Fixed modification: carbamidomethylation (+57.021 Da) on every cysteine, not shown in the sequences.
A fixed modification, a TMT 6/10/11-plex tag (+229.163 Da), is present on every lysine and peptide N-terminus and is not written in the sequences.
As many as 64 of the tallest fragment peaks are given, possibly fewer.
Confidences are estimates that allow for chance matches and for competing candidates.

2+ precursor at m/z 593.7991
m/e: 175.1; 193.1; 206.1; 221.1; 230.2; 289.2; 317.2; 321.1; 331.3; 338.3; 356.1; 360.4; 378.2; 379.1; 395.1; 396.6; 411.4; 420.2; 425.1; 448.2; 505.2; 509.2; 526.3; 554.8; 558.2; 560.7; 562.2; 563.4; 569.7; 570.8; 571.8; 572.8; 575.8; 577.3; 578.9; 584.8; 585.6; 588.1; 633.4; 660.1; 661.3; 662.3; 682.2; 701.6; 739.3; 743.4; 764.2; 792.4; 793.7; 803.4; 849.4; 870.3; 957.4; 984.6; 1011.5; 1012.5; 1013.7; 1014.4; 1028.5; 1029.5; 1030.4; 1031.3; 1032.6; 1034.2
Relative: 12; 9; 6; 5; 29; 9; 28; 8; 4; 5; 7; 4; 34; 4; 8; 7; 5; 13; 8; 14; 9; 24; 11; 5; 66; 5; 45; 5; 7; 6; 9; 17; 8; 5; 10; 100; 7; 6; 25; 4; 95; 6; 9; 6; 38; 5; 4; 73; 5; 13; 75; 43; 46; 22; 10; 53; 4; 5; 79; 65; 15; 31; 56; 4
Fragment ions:
  175.1 y_1
  338.3 y_2
  395.1 y_3
  526.3 y_4
  682.2 y_6
  739.3 y_7
  870.3 y_8
  317.2 b_1
  448.2 b_2
  505.2 b_3
  562.2 b_4
  661.3 b_5
  792.4 b_6
  849.4 b_7
  1012.5 b_8
  321.1 y_2-NH3
  378.2 y_3-NH3
  509.2 y_4-NH3
  289.2 a_1
  420.2 a_2
  633.4 a_5
  584.8 prec-H2O^2+
  379.1 y_3-NH3 isotope
  563.4 b_4 isotope
  662.3 b_5 isotope
Ranked matches: {"SMGGVMGYR": 0.99}
PTMs: only the fixed ones; Molecular formula: C47[13C]4H84N13[15N]O14S2; Intensity explained: 55%; Protein match: NAD(P) transhydrogenase, mitochondrial (PAPYR_8461, B0F474); Location: 673-681; Neutral mass: 1185.584 Da; Specificity: one end was not made by the enzyme

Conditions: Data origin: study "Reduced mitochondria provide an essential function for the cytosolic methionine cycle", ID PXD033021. The analysed material came from Paratrimastix pyriformis. The peptides result from digestion with trypsin. Acquired on Orbitrap Fusion with CID. MS2 resolution: low (0.5 m/z tolerance).